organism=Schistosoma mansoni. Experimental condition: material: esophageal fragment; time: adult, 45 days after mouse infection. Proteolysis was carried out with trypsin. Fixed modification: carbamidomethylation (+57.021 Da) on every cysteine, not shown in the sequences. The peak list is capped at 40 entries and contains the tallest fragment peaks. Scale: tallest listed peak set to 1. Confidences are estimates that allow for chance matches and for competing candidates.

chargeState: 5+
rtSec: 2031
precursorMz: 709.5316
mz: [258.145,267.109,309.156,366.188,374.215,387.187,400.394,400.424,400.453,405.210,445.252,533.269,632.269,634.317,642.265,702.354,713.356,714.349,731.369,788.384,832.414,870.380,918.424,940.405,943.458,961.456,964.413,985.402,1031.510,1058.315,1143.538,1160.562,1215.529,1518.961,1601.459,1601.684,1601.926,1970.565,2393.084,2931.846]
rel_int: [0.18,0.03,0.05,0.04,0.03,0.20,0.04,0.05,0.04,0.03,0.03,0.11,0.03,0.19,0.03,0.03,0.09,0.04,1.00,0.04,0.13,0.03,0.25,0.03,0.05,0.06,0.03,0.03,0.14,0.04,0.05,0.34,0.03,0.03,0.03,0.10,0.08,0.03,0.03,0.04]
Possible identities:
  STGMQHEVDKGVVETTYHEPQTQETPTQTER [0.90]
PTMs: none
Formula: C147H231N43O57S
Calculated monoisotopic mass: 3542.6220 Da
Precursor error: -0.1 ppm
Explained intensity: 49%
Cleavages seen: 9 of 30
Species: Schistosoma mansoni
Neutral mass: 3542.622 Da
Interpreted peaks:
internal HE 267.109
y6++ 366.188
y3+ 405.210
y4+ 533.269
y5+ 634.317
b6+ 642.265
y6-H2O+ 713.356
y6-NH3+ 714.349
y6+ 731.369
y7+ 832.414
b8+ 870.380
y8-H2O+ 943.458
y8+ 961.456
b9+ 985.402